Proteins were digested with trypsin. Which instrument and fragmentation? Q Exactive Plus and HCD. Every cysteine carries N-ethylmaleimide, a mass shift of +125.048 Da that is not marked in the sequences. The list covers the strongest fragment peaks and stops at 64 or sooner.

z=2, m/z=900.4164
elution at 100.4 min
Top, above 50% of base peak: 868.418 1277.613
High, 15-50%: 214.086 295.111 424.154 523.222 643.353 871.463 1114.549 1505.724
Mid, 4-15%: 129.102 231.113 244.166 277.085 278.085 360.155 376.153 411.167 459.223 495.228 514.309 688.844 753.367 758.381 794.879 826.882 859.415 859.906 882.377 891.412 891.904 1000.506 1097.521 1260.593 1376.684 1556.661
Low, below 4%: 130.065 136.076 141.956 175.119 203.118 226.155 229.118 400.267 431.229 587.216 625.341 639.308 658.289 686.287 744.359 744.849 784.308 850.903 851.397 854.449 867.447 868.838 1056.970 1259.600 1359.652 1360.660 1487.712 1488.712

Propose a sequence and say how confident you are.
FM[Oxidation]EVYNELDENRPK (99%)

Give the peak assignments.
| m/z | ion |
|---|---|
| 868.42 | prec-CH4SO^2 |
| 1277.61 | y10 |
| 424.15 | b3 |
| 295.11 | b2 |
| 1114.55 | y9 |
| 643.35 | y5 |
| 1505.72 | y12 |
| 523.22 | b4 |
| 871.46 | y7 |
| 753.37 | y12^2 |
| 891.90 | prec-NH3^2 |
| 1376.68 | y11 |
| 1000.51 | y8 |
| 758.38 | y6 |
| 244.17 | y2 |
| 514.31 | y4 |
| 360.16 | b3-CH4SO |
| 1260.59 | y10-NH3 |
| 376.15 | int(M[Oxidation]EV) |
| 891.41 | prec-H2O^2 |
| 231.11 | b2-CH4SO |
| 495.23 | a4 |
| 1556.66 | b12 |
| 459.22 | b4-CH4SO |
| 826.88 | y13^2 |
| 1097.52 | y9-NH3 |
| 129.10 | y1-H2O |
| 277.09 | int(M[Oxidation]E) |
| 688.84 | y11^2 |
| 794.88 | y13-CH4SO^2 |
| 136.08 | Y immonium |
| 744.85 | y12-NH3^2 |
| 400.27 | y3 |
| 1488.71 | y12-H2O iso1 |
| 1487.71 | y12-H2O |
| 658.29 | a5 |
| 229.12 | int(EV) |
| 1360.66 | y11-NH3 iso1 |
| 226.16 | y2-H2O |
| 1359.65 | y11-NH3 |
| 744.36 | y12-H2O^2 |
| 639.31 | y10^2 |
| 1259.60 | y10-H2O |
| 686.29 | b5 |
| 625.34 | y5-H2O |

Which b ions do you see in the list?
b2, b3, b4, b5 and b12.

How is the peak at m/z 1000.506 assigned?
The identity of the m/z 1000.506 peak is y8: the last 8 residues (ELDENRPK), charge 1+.

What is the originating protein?
Short stop, isoform H (shot, A1Z9J3), residues 7680 to 7693.